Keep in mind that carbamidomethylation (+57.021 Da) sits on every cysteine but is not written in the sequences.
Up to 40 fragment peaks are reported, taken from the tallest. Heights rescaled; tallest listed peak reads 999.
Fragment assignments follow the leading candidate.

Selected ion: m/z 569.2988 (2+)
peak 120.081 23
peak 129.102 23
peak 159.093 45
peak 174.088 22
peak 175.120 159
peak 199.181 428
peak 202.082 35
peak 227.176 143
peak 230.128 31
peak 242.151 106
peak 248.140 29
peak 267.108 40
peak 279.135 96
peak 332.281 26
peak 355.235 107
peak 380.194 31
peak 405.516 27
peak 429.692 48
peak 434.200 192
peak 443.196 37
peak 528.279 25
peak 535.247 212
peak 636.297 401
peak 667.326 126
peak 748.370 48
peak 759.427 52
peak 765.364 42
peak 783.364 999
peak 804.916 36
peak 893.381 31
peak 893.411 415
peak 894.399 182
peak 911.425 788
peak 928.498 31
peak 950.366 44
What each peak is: 175.120 is y1 | 434.200 is y4 | 535.247 is y5 | 636.297 is y6 | 783.364 is y7 | 911.425 is y8 | 227.176 is b2 | 355.235 is b3 | 893.411 is y8-H2O | 894.399 is y8-NH3 | 199.181 is a2 | 242.151 is internal LQ | 120.081 is imm F
Match: LLQFTTGSDR
Estimated confidence: confident, 99%
Calculated monoisotopic mass: 1136.5826 Da
Share of listed intensity explained: 82%
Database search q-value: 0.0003
Precursor neutral mass: 1136.583 Da
Residues whose order the peaks leave open: G7-D9

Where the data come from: Species listed for the study: Spodoptera frugiperda and Trichoplusia ni. Recorded for this sample: strain: High Five; material: cells; extract: tryptic peptides, high pH reversed-phase prefractionated; method: MaxQuant Andromeda peak list, HCD FTMS. Peptides were produced with trypsin as the protease. Charge deconvolution was applied to those fragments whose charge was readable.